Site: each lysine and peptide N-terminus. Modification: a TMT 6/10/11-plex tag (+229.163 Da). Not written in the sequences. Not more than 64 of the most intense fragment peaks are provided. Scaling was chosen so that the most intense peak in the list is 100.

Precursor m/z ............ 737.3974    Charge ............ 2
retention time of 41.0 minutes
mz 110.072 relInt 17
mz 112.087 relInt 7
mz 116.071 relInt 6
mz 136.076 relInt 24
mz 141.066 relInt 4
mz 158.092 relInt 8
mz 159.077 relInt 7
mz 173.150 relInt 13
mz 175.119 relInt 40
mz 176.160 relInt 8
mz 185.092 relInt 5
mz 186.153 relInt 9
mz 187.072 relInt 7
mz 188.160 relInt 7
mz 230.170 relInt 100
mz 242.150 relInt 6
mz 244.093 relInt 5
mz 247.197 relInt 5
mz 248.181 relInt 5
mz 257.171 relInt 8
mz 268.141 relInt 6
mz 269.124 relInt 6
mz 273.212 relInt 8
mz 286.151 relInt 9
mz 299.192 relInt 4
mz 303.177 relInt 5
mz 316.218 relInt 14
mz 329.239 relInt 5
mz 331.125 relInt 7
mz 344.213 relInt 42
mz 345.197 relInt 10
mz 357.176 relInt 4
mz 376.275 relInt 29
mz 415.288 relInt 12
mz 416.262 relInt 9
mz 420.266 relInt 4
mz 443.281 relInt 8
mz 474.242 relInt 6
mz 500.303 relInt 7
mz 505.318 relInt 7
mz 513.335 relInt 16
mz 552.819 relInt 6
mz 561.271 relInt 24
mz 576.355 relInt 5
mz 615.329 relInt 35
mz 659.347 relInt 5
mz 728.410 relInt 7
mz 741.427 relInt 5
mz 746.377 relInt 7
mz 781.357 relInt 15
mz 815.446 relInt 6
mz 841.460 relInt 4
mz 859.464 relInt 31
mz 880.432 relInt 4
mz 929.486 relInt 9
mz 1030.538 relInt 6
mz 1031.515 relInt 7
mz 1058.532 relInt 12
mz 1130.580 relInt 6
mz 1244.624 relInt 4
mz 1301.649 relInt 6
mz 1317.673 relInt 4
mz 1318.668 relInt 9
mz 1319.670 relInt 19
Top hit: NVGDLSGGELQR, near certain, 99%
Monoisotopic mass: 1472.7786 Da | Precursor error: +1.1 ppm | Share of listed intensity explained: 55% | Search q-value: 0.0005 | Stretches of unproven order: none
Assigned peaks:
mz,ion
175.119,y1
303.177,y2
416.262,y3
659.347,y6
746.377,y7
859.464,y8
1031.515,y10
1130.580,y11
344.213,b1
443.281,b2
500.303,b3
615.329,b4
728.410,b5
815.446,b6
929.486,b8
1058.532,b9
158.092,y1-NH3
286.151,y2-NH3
841.460,y8-H2O
316.218,a1
415.288,a2
1030.538,a9
244.093,GGE internal
331.125,SGGE internal
357.176,GGEL internal
112.087,immonium R-NH3
230.170,intact tag

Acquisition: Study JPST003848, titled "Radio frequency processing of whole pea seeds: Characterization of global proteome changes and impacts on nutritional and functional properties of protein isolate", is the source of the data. Species of origin: Lathyrus oleraceus subsp. oleraceus. Experimental condition: material: seed protein isolate. Protease: trypsin. Spectra were acquired by HCD fragmentation; the instrument was Q Exactive.